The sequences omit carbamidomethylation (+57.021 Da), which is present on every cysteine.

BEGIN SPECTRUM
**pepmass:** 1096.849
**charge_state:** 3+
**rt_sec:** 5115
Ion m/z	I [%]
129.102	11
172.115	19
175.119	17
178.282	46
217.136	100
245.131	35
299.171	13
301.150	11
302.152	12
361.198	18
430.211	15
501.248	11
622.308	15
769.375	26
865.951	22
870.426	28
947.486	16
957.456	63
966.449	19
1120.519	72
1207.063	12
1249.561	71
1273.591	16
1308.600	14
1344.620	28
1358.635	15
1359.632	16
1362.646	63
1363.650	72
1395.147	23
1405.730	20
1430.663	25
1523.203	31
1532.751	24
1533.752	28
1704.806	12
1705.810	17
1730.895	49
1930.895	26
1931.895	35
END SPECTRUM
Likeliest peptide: MIGQATAADQEKNPEGDGLLEYSTFNFWR
Estimated probability: 0.99
Modifications: none
Theoretical neutral mass: 3287.5193 Da
Organism: Homo sapiens
Precursor neutral mass: 3287.525 Da
Residues whose order the peaks leave open: M1-I2, T6-A7, A8-N13, P14-E15, G16-D17, G18-L19, N26-F27
Interpreted peaks:
217.14,a2
1120.52,y8
1363.65,y10 M+1
1249.56,y9
957.46,y7
1362.65,y10
245.13,b2
1931.90,y16 M+1
870.43,y6
1533.75,y12 M+1
769.38,y5
1930.90,y16
1532.75,y12
361.20,y2
1705.81,y14 M+1
175.12,y1
1359.63,b13 M+1
430.21,b4
1358.64,b13
622.31,y4
1308.60,y22++
299.17,internal IGQ
1207.06,y20-NH3++
1704.81,y14
302.15,b3
501.25,b5
301.15,internal QAT

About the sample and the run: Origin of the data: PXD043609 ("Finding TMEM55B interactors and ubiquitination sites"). Sample species: Homo sapiens. Conditions of this sample: strain: U2OS; material: cells; genotype: overexpression of TMEM55B-GFP; extract: GFP immunoprecipitation, gel bands. The enzyme used for digestion was trypsin. The instrument was Orbitrap Fusion Lumos, and the fragmentation method was HCD.